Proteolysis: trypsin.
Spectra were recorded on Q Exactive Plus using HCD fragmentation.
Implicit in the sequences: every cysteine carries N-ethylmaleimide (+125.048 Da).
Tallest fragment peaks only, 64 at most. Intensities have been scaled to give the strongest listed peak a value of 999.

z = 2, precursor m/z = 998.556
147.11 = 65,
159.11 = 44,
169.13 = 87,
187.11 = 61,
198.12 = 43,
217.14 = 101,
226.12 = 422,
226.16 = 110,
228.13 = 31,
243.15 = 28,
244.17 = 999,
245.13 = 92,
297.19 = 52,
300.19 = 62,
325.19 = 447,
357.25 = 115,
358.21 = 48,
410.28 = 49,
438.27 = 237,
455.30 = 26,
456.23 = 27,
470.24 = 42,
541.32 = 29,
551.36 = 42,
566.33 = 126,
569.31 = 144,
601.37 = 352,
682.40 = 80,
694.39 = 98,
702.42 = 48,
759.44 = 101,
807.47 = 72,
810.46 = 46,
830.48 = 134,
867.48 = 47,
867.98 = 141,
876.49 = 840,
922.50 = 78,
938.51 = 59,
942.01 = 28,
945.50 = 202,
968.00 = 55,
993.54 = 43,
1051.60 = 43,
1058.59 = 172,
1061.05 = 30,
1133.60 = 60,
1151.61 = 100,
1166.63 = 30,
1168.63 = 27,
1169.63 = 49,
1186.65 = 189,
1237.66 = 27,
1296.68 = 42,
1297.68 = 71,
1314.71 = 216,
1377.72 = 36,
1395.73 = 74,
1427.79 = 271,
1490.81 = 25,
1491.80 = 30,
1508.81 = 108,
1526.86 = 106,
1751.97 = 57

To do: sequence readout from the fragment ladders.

The precursor appears at m/z 998.556 with charge 2+; its neutral mass is 1995.097 Da.

We read the y series from the C-terminus, starting from water plus a proton (19.018):
y1 147.11: +128.09 = K
y2 244.17: +97.06 = P
y3 357.25: +113.08 = L/I
y5 601.37: +244.12 = a gap that may be F + P, or L/I + M (this step gives no order)
y6 702.42: +101.05 = T
y7 759.44: +57.02 = G
y8 830.48: +71.04 = A
y9 945.50: +115.02 = D
y10 1058.59: +113.09 = L/I
y11 1186.65: +128.06 = Q
y12 1314.71: +128.06 = Q
y13 1427.79: +113.08 = L/I
y14 1526.86: +99.07 = V
y16 1751.97: +225.11 = a gap that may be P + Q (this step gives no order)
Going from the last y ion to the whole peptide (MH+): 244.13 = a gap that may be F + P, or L/I + M (this step gives no order)

Beginning at a proton (1.007), read the b ions from the N-terminus:
b2 245.13: +244.12 = a gap that may be F + P, or L/I + M (this step gives no order)
b4 470.24: +225.11 = a gap that may be P + Q (this step gives no order)
b5 569.31: +99.07 = V
b6 682.40: +113.09 = L/I
b7 810.46: +128.06 = Q
b8 938.51: +128.05 = Q
b9 1051.60: +113.09 = L/I
b10 1166.63: +115.03 = D
b11 1237.66: +71.03 = A
b13 1395.73: +158.07 = a gap that may be A + S, or G + T (this step gives no order)

What the steps support is <gap 244.12><gap 225.11>VLQQLDAGT<gap 244.12>LPK; they leave the rest open. L stands for leucine or isoleucine, which have the same mass.

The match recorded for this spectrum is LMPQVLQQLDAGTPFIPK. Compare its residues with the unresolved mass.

244.12 = LM (calculated 244.125)
225.11 = PQ (calculated 225.111)
244.12 = PF (calculated 244.121)
Peptide mass: 1995.086 Da (calculated).

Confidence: 0.99
Assignments: {"147.11": "y1", "244.17": "y2", "357.25": "y3", "601.37": "y5", "702.42": "y6", "759.44": "y7", "830.48": "y8", "945.50": "y9", "1058.59": "y10", "1186.65": "y11", "1314.71": "y12", "1427.79": "y13", "1526.86": "y14", "1751.97": "y16", "876.49": "y16²⁺", "942.01": "y17²⁺", "245.13": "b2", "470.24": "b4", "569.31": "b5", "682.40": "b6", "810.46": "b7", "938.51": "b8", "1051.60": "b9", "1166.63": "b10", "1237.66": "b11", "1395.73": "b13", "226.16": "y2-H2O", "1168.63": "y11-H2O", "1169.63": "y11-NH3", "1297.68": "y12-NH3", "867.48": "y16-H2O²⁺", "867.98": "y16-NH3²⁺", "1377.72": "b13-H2O", "217.14": "a2", "541.32": "a5", "198.12": "internal-PQ-CO", "226.12": "internal-PQ", "228.13": "internal-QV", "325.19": "internal-PQV", "358.21": "internal-PFI", "438.27": "internal-PQVL", "456.23": "internal-MPQV", "566.33": "internal-PQVLQ", "694.39": "internal-PQVLQQ"}